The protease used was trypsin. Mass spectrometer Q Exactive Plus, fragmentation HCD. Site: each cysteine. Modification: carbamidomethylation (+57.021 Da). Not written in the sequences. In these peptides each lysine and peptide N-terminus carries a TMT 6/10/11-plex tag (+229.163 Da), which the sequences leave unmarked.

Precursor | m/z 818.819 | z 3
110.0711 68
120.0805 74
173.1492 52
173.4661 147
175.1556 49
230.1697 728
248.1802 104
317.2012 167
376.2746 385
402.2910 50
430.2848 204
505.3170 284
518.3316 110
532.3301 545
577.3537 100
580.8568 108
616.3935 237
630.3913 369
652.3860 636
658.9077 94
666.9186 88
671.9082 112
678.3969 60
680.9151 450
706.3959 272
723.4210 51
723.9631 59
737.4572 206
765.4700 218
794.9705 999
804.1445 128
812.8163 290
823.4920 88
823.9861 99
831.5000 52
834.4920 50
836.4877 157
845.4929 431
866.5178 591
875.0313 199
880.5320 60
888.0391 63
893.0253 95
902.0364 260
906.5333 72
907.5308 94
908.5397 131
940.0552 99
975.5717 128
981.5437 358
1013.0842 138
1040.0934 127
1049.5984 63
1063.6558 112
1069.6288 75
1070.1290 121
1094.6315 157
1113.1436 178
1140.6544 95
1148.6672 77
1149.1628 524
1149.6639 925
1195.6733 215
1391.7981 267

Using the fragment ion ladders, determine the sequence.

Precursor m/z 818.819, charge 3+, neutral mass 2453.435 Da.

Beginning at water plus a proton (19.018), read the y ions from the C-terminus:
y1 376.2746: +357.2568 = K(+229.16)
y2 505.3170: +129.0424 = E
y3 652.3860: +147.0690 = F
y4 765.4700: +113.0840 = L/I
y5 866.5178: +101.0478 = T
y6 981.5437: +115.0259 = D
y7 1094.6315: +113.0878 = L/I
y8 1195.6733: +101.0418 = T
y10 1391.7981: +196.1248 = possibly P + V
Going from the last y ion to the whole peptide (MH+): 1062.64 = an open gap

b ladder, read from the N-terminal end, beginning with a proton (1.007):
b1 317.2012: +316.1939 = S with the terminal +229.16
b2 430.2848: +113.0836 = L/I
b3 577.3537: +147.0689 = F
b4 706.3959: +129.0422 = E
b5 1063.6558: +357.2599 = K(+229.16)

Reading, N- to C-terminus: SLFEK{196.1248}TLDTLFEK (unresolved stretches are given as masses). Each L may be isoleucine.

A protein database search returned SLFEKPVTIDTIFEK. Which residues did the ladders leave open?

196.1248 Da is PV, whose residues add up to 196.121.
The peptide's calculated mass is 2453.439 Da.

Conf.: firm, 99%
Fragment assignments: 120.0805 -> imm. F, 230.1697 -> intact tag, 317.2012 -> b1, 376.2746 -> y1, 402.2910 -> a2, 430.2848 -> b2, 505.3170 -> y2, 532.3301 -> b5^2, 577.3537 -> b3, 580.8568 -> b6^2, 630.3913 -> b7^2, 652.3860 -> y3, 671.9082 -> b8-18^2, 678.3969 -> a4, 680.9151 -> b8^2, 706.3959 -> b4, 737.4572 -> b9^2, 765.4700 -> y4, 794.9705 -> b10^2, 812.8163 -> precursor-18^3, 836.4877 -> b11-18^2, 845.4929 -> b11^2, 866.5178 -> y5, 875.0313 -> y11^2, 893.0253 -> b12-18^2, 902.0364 -> b12^2, 975.5717 -> b13^2, 981.5437 -> y6, 1013.0842 -> y13^2, 1040.0934 -> b14^2, 1063.6558 -> b5, 1069.6288 -> y14^2, 1070.1290 -> y14^2 M+1, 1094.6315 -> y7, 1195.6733 -> y8, 1391.7981 -> y10